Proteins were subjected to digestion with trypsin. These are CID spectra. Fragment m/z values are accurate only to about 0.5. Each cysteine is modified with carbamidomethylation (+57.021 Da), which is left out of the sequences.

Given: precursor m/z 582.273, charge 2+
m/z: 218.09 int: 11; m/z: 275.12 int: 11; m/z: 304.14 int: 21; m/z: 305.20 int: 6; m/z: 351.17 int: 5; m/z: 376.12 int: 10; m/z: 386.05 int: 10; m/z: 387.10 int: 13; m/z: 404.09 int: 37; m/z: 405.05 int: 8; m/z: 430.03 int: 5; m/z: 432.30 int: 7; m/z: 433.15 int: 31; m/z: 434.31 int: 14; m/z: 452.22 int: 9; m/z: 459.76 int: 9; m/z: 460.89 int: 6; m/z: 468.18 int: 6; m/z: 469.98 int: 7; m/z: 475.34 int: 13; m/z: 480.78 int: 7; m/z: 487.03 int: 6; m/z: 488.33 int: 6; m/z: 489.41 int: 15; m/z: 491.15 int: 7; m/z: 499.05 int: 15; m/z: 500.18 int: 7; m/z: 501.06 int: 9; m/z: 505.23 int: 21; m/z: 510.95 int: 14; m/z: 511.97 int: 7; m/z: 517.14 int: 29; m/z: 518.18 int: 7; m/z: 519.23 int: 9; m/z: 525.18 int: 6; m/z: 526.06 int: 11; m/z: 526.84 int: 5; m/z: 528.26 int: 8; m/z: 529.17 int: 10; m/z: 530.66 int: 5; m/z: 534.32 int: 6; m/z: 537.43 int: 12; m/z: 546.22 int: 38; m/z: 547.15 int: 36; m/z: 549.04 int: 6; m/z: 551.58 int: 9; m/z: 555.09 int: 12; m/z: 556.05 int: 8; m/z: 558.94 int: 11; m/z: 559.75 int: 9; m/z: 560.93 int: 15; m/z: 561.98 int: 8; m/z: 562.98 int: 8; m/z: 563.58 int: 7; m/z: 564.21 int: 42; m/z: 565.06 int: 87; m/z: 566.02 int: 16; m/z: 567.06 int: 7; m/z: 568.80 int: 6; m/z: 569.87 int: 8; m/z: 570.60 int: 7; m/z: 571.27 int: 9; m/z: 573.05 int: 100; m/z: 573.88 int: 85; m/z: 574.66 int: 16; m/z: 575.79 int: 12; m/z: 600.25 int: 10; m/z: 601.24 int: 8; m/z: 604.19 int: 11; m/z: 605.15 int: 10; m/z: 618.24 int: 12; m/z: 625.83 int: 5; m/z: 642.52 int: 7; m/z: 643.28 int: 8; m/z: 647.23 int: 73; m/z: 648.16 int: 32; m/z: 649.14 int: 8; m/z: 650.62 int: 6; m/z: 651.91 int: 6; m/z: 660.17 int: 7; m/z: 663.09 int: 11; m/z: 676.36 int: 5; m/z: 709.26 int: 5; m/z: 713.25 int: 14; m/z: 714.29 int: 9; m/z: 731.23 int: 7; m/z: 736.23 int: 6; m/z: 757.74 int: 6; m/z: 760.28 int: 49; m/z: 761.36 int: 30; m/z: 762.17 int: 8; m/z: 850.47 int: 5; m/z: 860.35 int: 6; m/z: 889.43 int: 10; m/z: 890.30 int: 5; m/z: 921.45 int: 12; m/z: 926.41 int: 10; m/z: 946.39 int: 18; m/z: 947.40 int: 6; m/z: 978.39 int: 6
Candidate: CGGELTLEER - near certain, 99%
Elemental formula: C46H78N14O19S
Theoretical neutral mass: 1162.5288 Da
Backbone bonds with an ion: 7 of 9
Observed mass: 1162.531 Da
Order not shown by the fragments: C1-G2, E9-R10
What each peak is:
ion	m/z
precursor-H2O 2+	573.05
y5	647.23
y6	760.28
y4	546.22
b4	404.09
y5 isotope	648.16
y3	433.15
y6 isotope	761.36
b5	517.14
y2	304.14
y8	946.39
b5-H2O	499.05
b7-H2O	713.25
b6	618.24
b3	275.12
b2	218.09
y4-NH3	529.17
a4	376.12
b4-H2O	386.05
y7	889.43
b6-H2O	600.25
y4-H2O	528.26
b4 isotope	405.05
b7	731.23
b5 isotope	518.18
y8 isotope	947.40
b8	860.35
y7 isotope	890.30